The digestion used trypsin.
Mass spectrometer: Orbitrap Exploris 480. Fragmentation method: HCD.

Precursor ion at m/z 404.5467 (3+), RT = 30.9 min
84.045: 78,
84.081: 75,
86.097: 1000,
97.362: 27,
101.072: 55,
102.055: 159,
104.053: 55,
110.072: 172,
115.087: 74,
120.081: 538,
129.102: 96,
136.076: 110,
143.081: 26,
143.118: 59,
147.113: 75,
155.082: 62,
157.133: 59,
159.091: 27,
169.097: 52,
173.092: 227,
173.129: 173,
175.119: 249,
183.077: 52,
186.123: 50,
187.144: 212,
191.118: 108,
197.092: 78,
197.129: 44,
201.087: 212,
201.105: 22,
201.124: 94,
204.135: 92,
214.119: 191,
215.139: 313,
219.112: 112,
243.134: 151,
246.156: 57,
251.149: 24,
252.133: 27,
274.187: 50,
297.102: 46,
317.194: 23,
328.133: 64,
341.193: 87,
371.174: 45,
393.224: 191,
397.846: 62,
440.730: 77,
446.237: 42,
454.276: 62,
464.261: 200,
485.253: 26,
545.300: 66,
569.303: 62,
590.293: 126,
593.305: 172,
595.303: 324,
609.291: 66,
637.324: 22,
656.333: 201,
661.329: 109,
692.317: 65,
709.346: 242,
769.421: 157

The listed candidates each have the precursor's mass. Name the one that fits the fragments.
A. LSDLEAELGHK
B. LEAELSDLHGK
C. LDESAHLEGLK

B, which is LEAELSDLHGK. Matched b and y ions stand at 4 for A, 9 for B and 1 for C.

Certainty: secure, 99%
Explained peaks: 84.05 (Imm-E-H2O) | 84.08 (Imm-K-NH3) | 86.10 (Imm-L/I) | 102.06 (Imm-E) | 110.07 (Imm-H) | 129.10 (y1-H2O) | 147.11 (y1) | 186.12 (y2-H2O) | 204.14 (y2) | 215.14 (a2) | 243.13 (b2) | 341.19 (y3) | 440.73 (y8-H2O^2) | 454.28 (y4) | 485.25 (y9^2) | 569.30 (y5) | 656.33 (y6) | 769.42 (y7)
Probably mixed in: VNMAFAR (2+), giving 175.12 (y1) | 214.12 (b2) | 246.16 (y2) | 393.22 (y3) | 464.26 (y4) | 595.30 (y5) | 709.35 (y6)